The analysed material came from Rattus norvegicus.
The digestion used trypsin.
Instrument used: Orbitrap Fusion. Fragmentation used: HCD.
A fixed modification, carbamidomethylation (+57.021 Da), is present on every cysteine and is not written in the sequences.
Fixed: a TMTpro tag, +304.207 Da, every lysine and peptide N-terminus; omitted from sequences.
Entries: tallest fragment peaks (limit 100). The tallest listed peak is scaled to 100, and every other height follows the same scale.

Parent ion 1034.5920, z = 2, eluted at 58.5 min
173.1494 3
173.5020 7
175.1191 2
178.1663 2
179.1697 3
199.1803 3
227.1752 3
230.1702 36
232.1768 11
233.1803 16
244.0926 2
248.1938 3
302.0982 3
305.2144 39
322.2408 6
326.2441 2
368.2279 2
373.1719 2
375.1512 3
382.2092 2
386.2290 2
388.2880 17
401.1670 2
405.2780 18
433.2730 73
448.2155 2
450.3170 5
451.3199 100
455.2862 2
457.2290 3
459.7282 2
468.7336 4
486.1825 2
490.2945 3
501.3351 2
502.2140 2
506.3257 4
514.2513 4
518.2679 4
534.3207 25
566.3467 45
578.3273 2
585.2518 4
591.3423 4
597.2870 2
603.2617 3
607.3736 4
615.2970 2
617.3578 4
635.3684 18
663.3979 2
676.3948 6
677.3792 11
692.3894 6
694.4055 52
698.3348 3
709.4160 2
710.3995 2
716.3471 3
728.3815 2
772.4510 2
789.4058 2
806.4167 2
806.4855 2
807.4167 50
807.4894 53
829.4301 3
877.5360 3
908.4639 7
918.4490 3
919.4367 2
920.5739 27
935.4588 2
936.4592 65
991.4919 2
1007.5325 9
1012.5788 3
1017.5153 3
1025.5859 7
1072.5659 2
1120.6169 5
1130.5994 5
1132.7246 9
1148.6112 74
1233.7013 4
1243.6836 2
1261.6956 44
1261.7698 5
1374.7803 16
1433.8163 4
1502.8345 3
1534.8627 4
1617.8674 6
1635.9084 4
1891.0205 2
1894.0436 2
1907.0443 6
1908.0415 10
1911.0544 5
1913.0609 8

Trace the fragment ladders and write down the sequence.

Precursor at m/z 1034.5920 and 2+, hence neutral mass 2067.169 Da.

y-ion series, C-terminus onward, starting at 19.018 (water plus a proton):
y1 451.3199: +432.3021 = K(+304.21)
y2 566.3467: +115.0268 = D
y3 694.4055: +128.0588 = Q
y4 807.4894: +113.0839 = L/I
y5 920.5739: +113.0845 = L/I
y7 1132.7246: +212.1507 = a gap that could be L/I + V
y8 1261.7698: +129.0452 = E
y10 1433.8163: +172.0465 = a gap that could be D + G
y11 1534.8627: +101.0464 = T
y12 1635.9084: +101.0457 = T
Step from the last y ion to MH+: 432.27 = Q with the terminal +304.21

b ladder, starting at 1.007 for a proton, read from the N-terminus:
b1 433.2730: +432.2657 = Q with the terminal +304.21
b2 534.3207: +101.0477 = T
b3 635.3684: +101.0477 = T
b4 692.3894: +57.0210 = G
b5 807.4167: +115.0273 = D
b6 936.4592: +129.0425 = E
b8 1148.6112: +212.1520 = a gap that could be L/I + V
b9 1261.6956: +113.0844 = L/I
b10 1374.7803: +113.0847 = L/I
b11 1502.8345: +128.0542 = Q
b12 1617.8674: +115.0329 = D
Last b ion to MH+ minus water: 432.30 = K(+304.21)

Result: QTTGDE<212.1520>LLQDK, incomplete where a mass is shown. L stands for leucine or isoleucine, which have the same mass.

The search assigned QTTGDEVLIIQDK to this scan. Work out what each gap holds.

212.1520: VL, 212.152 by calculation
Its calculated mass is 2067.171 Da, and the precursor gives 2067.169.

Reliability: 99%
Peaks accounted for:
  451.3199 y1+
  1148.6112 b8+
  433.2730 b1+
  936.4592 b6+
  807.4894 y4+
  694.4055 y3+
  807.4167 b5+
  566.3467 y2+
  1261.6956 b9+
  305.2144 cleaved tag
  920.5739 y5+
  534.3207 b2+
  405.2780 a1+
  635.3684 b3+
  1374.7803 b10+
  677.3792 y3-NH3+
  1132.7246 y7+
  1025.5859 parent-H2O++
  908.4639 a6+
  692.3894 b4+
  676.3948 y3-H2O+
  1617.8674 b12+
  1120.6169 a8+
  1130.5994 b8-H2O+
  1261.7698 y8+
  1233.7013 a9+
  617.3578 b3-H2O+
  1534.8627 y11+
  506.3257 a2+
  607.3736 a3+
  1635.9084 y12+
  1433.8163 y10+
  1017.5153 b7-H2O+
  1502.8345 b11+
  227.1752 internal-LI
  375.1512 internal-TTGD
  918.4490 b6-H2O+
  457.2290 internal-DEVL
  302.0982 internal-GDE
  199.1803 internal-LI-CO
  1243.6836 b9-H2O+
  455.2862 internal-EVLI
  789.4058 b5-H2O+
  919.4367 b6-NH3+
  326.2441 internal-VLI
  244.0926 internal-QD
  401.1670 internal-GDEV